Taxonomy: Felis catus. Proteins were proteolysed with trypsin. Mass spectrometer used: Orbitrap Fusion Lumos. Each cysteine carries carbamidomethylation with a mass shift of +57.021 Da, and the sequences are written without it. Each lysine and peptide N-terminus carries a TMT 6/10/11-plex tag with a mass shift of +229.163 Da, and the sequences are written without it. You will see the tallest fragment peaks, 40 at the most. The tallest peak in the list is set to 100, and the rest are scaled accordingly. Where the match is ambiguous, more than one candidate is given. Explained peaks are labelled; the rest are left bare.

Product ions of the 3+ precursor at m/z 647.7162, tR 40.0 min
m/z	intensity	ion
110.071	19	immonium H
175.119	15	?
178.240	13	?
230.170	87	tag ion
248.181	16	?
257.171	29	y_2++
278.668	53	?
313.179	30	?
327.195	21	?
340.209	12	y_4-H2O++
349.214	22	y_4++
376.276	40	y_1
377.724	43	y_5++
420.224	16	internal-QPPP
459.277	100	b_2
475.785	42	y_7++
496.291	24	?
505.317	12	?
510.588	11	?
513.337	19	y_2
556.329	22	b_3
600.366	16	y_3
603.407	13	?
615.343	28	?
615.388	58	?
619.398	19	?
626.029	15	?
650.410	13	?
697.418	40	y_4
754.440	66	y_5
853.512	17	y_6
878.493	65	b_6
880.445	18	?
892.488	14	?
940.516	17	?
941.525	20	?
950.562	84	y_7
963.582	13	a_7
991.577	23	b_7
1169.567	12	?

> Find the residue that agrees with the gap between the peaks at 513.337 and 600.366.
Observed 87.029, residue mass 87.032, matched to serine (S).

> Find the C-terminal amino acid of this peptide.
K (lysine).

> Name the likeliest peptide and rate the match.
TQPPPQLPVGPSHK
Chance of being right: 99%

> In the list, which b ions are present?
b2, b3, b6 and b7.

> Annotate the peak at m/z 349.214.
mz=349.214; ion=y_4++; description=the last 4 residues (PSHK), charge 2+

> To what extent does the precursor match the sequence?
That is an error of +0.9 ppm, since the calculated m/z is 647.7156.